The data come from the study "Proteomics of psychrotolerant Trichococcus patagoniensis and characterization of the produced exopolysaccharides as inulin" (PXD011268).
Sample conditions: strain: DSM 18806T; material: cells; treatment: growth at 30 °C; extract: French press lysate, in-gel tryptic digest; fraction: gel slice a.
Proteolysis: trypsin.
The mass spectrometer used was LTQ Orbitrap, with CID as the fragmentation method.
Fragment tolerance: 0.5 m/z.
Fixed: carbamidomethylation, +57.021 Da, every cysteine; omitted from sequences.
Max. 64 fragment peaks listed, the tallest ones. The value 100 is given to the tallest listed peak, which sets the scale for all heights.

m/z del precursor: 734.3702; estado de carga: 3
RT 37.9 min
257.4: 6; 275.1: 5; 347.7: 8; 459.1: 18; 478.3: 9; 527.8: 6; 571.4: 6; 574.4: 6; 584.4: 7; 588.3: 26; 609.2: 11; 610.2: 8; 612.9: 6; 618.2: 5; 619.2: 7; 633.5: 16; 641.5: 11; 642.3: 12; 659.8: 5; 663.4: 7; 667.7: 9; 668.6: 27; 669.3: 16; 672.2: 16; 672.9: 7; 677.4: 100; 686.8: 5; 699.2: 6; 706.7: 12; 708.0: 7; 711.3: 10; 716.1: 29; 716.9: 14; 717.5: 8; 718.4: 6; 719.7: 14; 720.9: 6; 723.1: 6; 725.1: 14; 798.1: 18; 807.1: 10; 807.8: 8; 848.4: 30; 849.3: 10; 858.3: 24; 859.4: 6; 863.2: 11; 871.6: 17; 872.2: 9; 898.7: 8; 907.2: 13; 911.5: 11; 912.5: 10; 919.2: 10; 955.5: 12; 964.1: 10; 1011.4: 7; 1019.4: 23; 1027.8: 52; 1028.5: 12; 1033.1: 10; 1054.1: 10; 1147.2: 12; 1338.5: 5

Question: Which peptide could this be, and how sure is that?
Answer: KQNQDDEPVNNALFEALQK (prob. 99%)

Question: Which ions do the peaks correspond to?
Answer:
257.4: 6 [?]; 275.1: 5 [y2]; 347.7: 8 [?]; 459.1: 18 [y4]; 478.3: 9 [b8++]; 527.8: 6 [b9++]; 571.4: 6 [?]; 574.4: 6 [y10++]; 584.4: 7 [?]; 588.3: 26 [y5]; 609.2: 11 [?]; 610.2: 8 [?]; 612.9: 6 [?]; 618.2: 5 [?]; 619.2: 7 [?]; 633.5: 16 [?]; 641.5: 11 [b11++]; 642.3: 12 [?]; 659.8: 5 [?]; 663.4: 7 [y12-H2O++]; 667.7: 9 [?]; 668.6: 27 [?]; 669.3: 16 [?]; 672.2: 16 [y12++]; 672.9: 7 [?]; 677.4: 100 [b12++]; 686.8: 5 [?]; 699.2: 6 [?]; 706.7: 12 [?]; 708.0: 7 [?]; 711.3: 10 [b6-H2O]; 716.1: 29 [?]; 716.9: 14 [?]; 717.5: 8 [?]; 718.4: 6 [?]; 719.7: 14 [?]; 720.9: 6 [?]; 723.1: 6 [?]; 725.1: 14 [?]; 798.1: 18 [?]; 807.1: 10 [b14++]; 807.8: 8 [?]; 848.4: 30 [y7]; 849.3: 10 [y7 M+1]; 858.3: 24 [b7]; 859.4: 6 [b7 M+1]; 863.2: 11 [?]; 871.6: 17 [?]; 872.2: 9 [b15++]; 898.7: 8 [?]; 907.2: 13 [?]; 911.5: 11 [?]; 912.5: 10 [?]; 919.2: 10 [y8]; 955.5: 12 [?]; 964.1: 10 [b17++ or y17-H2O++]; 1011.4: 7 [?]; 1019.4: 23 [?]; 1027.8: 52 [b18++]; 1028.5: 12 [?]; 1033.1: 10 [?]; 1054.1: 10 [?]; 1147.2: 12 [?]; 1338.5: 5 [?]

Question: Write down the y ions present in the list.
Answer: y2, y4, y5, y7, y8, y10 and y12.